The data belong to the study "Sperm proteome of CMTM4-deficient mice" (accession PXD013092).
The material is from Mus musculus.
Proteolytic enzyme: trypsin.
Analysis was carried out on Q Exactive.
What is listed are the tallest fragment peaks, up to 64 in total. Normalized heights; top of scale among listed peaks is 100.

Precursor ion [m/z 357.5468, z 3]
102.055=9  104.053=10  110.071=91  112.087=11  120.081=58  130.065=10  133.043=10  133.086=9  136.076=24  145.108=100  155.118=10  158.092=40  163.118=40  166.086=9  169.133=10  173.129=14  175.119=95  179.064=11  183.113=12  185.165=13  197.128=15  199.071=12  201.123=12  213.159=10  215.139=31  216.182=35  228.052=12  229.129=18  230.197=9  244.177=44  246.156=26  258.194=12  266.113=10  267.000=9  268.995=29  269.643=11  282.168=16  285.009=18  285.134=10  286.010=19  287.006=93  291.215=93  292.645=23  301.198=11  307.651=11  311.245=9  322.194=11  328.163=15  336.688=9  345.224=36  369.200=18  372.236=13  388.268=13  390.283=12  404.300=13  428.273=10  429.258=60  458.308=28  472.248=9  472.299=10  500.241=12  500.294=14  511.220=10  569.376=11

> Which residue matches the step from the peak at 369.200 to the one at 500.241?
The separation is 131.041, consistent with methionine (M) at residue mass 131.040.

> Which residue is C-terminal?
The residue is arginine (R).

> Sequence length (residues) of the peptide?
A total of 8 residues.

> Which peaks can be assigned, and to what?
y_1 +R: 175.119
y_2 +A: 246.156
y_3 +V: 345.224
y_4 +L: 458.308
b_1 +(itraq4)-H: 282.168
b_2 +S: 369.200
b_3 +M: 500.241
y_1-NH3: 158.092
y_2-NH3: 229.129
a_3: 472.248
imm. M: 104.053
imm. H: 110.071
imm. R-NH3: 112.087
tag ion: 145.108

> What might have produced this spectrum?
(itraq4)-HSMILVAR
Assignment confidence: very high

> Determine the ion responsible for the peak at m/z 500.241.
The m/z 500.241 peak is b_3, meaning the first 3 residues (HSM), charge 1+.

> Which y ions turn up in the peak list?
y1, y2, y3 and y4.